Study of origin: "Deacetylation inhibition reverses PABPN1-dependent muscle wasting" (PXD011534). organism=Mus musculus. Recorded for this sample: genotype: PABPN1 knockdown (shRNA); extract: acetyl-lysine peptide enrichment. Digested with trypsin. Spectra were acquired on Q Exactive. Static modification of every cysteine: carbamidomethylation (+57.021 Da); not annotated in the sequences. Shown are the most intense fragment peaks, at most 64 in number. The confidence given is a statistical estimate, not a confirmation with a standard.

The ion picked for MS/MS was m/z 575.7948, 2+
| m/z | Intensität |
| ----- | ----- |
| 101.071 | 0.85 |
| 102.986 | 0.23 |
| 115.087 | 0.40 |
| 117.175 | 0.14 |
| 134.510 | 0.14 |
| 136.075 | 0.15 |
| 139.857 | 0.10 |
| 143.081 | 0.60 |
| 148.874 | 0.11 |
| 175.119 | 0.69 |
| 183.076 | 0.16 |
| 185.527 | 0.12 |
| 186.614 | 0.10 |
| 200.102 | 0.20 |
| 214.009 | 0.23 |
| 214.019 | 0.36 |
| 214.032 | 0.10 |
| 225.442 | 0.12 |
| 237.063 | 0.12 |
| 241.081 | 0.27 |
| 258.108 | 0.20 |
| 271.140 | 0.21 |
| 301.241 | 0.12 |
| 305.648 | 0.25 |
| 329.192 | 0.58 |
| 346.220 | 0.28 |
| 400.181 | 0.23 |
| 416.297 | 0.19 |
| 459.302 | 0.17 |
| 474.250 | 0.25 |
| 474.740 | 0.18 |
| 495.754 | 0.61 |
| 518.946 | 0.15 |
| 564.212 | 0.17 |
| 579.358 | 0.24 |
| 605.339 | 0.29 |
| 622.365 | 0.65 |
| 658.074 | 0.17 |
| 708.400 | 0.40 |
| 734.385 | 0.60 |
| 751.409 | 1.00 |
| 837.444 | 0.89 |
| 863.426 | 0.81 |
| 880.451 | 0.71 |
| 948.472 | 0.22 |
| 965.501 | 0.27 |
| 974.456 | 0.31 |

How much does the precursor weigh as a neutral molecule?
First m/z − 1.00728, then × 2: 1149.575 Da.

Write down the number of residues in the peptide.
Length: 9 residues.

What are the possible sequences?
AAQEEYIK(+43.01)R, probability 90%

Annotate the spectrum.
y1+ 175.119; y2+ 346.220; y3+ 459.302; y4+ 622.365; y5+ 751.409; y6+ 880.451; b2+ 143.081; b3+ 271.140; b4+ 400.181; y2-NH3+ 329.192; y4-NH3+ 605.339; y5-NH3+ 734.385; y6-NH3+ 863.426; y7-H2O++ 495.754; a2+ 115.087; int. AQ 200.102; int. QE 258.108; Q immonium 101.071; Y immonium 136.075

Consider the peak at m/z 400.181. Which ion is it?
The peak at m/z 400.181 is the ion b4+, which here means the first 4 residues (AAQE), charge 1+.

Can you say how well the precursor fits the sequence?
Compared with the calculated m/z (575.7962), the error amounts to -2.4 ppm.

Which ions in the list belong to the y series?
y1, y2, y3, y4, y5 and y6.